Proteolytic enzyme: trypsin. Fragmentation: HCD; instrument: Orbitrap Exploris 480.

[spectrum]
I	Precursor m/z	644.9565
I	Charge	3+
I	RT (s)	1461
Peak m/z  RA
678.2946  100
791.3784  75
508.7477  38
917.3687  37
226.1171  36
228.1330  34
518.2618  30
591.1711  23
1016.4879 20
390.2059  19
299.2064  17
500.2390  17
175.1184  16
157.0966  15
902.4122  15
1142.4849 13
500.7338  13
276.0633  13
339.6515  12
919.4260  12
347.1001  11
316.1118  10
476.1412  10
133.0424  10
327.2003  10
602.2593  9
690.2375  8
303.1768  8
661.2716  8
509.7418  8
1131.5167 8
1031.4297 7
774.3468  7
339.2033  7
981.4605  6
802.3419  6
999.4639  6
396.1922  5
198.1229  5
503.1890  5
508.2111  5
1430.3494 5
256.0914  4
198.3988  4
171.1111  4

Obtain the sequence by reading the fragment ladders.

Converting the precursor at m/z 644.9565 (3+) to neutral mass gives 1931.848 Da.

y series read C-terminus first; origin at water plus a proton (19.018):
y1 175.1184: +156.1006 = R
y2 303.1768: +128.0584 = Q
y3 390.2059: +87.0291 = S
y4 518.2618: +128.0559 = Q
y5 678.2946: +160.0328 = C(+57.02)
y6 791.3784: +113.0838 = L/I
y7 919.4260: +128.0476 = Q
y8 1016.4879: +97.0619 = P
y9 1131.5167: +115.0288 = D
The last y ion falls 801.34 short of MH+, which corresponds to a stretch that the mass alone does not identify

Here is the b series, read from the N-terminus and starting from a proton (1.007):
b? 157.0966: +156.0893 = possibly R, or G + V
b? 228.1330: +71.0364 = A
b? 327.2003: +99.0673 = V
b? 602.2593: +275.0590 = possibly C(+57.02) + D
b? 802.3419: +200.0826 = possibly A + E
b? 917.3687: +115.0268 = D
b? 1142.4849: +225.1162 = possibly P + Q

What the steps support is [gap 156.0893]AV[gap 275.0590][gap 200.0826]DPQLC[Carbamidomethyl]QSQR; they leave the rest open. I and L are not distinguished.

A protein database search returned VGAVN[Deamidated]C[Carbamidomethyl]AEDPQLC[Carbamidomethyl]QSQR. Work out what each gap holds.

Gap 156.0893 -> VG (156.090)
Gap 275.0590 -> N[Deamidated]C[Carbamidomethyl] (275.058)
Gap 200.0826 -> AE (200.080)
Total: 1931.847 Da calculated, 1931.848 Da from the precursor.

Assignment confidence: secure, 98%
Matched peaks: y5 = 678.2946; y6 = 791.3784; y8 2+ = 508.7477; b9 = 917.3687; int. PQ = 226.1171; b3 = 228.1330; y4 = 518.2618; y8 = 1016.4879; y3 = 390.2059; a4 = 299.2064; y8-NH3 2+ = 500.2390; y1 = 175.1184; b2 = 157.0966; y7-NH3 = 902.4122; b11 = 1142.4849; int. N[Deamidated]C[Carbamidomethyl] = 276.0633; y5 2+ = 339.6515; y7 = 919.4260; int. N[Deamidated]C[Carbamidomethyl]A = 347.1001; int. AED = 316.1118; int. N[Deamidated]C[Carbamidomethyl]AE = 476.1412; imm. C(cam) = 133.0424; b4 = 327.2003; b6 = 602.2593; y2 = 303.1768; y5-NH3 = 661.2716; y9 = 1131.5167; y6-NH3 = 774.3468; int. PQL = 339.2033; b8 = 802.3419; y8-NH3 = 999.4639; y6 2+ = 396.1922; int. PQ-CO = 198.1229; int. AV = 171.1111